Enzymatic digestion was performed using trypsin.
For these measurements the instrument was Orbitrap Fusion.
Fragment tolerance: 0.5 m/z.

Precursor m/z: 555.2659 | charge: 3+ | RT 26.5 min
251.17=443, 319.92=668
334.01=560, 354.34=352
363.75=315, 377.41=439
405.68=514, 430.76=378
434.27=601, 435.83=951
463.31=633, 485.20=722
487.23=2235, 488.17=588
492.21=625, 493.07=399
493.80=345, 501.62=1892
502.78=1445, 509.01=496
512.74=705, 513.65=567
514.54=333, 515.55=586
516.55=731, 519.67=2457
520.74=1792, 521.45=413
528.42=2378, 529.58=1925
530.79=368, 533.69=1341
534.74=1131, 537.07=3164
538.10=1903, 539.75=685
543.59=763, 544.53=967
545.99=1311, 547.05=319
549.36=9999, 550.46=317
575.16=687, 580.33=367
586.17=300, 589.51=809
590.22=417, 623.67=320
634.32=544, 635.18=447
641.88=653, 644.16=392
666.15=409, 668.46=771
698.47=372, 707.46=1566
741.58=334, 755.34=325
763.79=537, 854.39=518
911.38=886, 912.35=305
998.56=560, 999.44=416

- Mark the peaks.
  487.23 [y(4)], 634.32 [y(5)], 854.39 [y(7)], 911.38 [y(8)], 998.56 [y(9)], 641.88 [y(11)++], 707.46 [y(12)++], 251.17 [b(2)], 666.15 [b(5)], 405.68 [b(7)++], 434.27 [b(8)++], 589.51 [b(10)++], 549.36 [prec-H2O+++], 488.17 [y(4) isotope], 912.35 [y(8) isotope], 999.44 [y(9) isotope]

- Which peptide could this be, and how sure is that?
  {"HLMFHSGGYFPQSR": 0.99}

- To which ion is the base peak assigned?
  Peak at m/z 549.36, assigned prec-H2O+++: the whole peptide after loss of water.

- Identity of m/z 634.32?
  The peak at m/z 634.32 belongs to y(5), i.e. the last 5 residues (FPQSR), charge 1+.